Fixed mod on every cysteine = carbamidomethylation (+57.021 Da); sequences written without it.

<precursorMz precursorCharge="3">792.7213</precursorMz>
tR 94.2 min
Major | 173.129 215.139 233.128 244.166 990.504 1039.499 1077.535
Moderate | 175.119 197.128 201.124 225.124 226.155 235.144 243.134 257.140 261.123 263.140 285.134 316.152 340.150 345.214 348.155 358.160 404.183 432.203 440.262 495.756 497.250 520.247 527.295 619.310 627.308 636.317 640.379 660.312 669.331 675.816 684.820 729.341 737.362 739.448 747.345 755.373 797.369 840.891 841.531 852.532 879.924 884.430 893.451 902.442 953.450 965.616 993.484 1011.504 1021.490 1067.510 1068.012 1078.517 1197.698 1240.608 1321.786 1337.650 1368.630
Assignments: y2+ at 244.166, y3+ at 345.214, y8+ at 893.451, y9+ at 990.504, y9++ at 495.756, y10+ at 1077.535, y11+ at 1240.608, y12+ at 1337.650, y12++ at 669.331, y15++ at 879.924, y16++ at 953.450, y18++ at 1067.510, b2+ at 243.134, b3+ at 358.160, b6+ at 755.373, b7+ at 902.442, b8+ at 1039.499, y2-H2O+ at 226.155, y13-NH3++ at 729.341, b2-H2O+ at 225.124, b3-H2O+ at 340.150, b6-H2O+ at 737.362, b7-H2O+ at 884.430, b8-H2O+ at 1021.490, b11-H2O+ at 1368.630, b11-H2O++ at 684.820, b15-H2O++ at 840.891, a2+ at 215.139, a8+ at 1011.504, int. PY-CO at 233.128, int. FH-CO at 257.140, int. PY at 261.123, int. FH at 285.134, int. PYS at 348.155, int. FHF at 432.203, y18++ M+1 at 1068.012
Candidate: ELDLFHFHPYSPGSAFWTPK [99%]
Mods: none
Monoisotopic mass: 2375.1375 Da
Error: +1.9 ppm
Cleavages seen: 13 of 19
Protein: Threonine--tRNA ligase (thrS, Q1D6E3)
Species: Myxococcus xanthus
Stretches of unproven order: E1-L2, G13-W17, P19-K20
Looks chimeric with: YVGGELILVLSPPAR (2+), giving y1+ at 175.119, b2+ at 263.140, y4+ at 440.262, y5+ at 527.295, b6+ at 619.310, y6+ at 640.379, y7+ at 739.448, y8+ at 852.532, y9+ at 965.616, y13+ at 1321.786

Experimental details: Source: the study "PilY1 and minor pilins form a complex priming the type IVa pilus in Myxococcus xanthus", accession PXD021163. organism=Myxococcus xanthus DK 1622. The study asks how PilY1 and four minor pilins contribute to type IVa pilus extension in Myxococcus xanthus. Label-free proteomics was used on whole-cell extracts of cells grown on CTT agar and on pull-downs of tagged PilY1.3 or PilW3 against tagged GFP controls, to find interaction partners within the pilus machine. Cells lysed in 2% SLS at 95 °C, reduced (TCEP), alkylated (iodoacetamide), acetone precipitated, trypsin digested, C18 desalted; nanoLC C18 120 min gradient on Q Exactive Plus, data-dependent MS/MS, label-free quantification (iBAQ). The proteins had been digested by trypsin.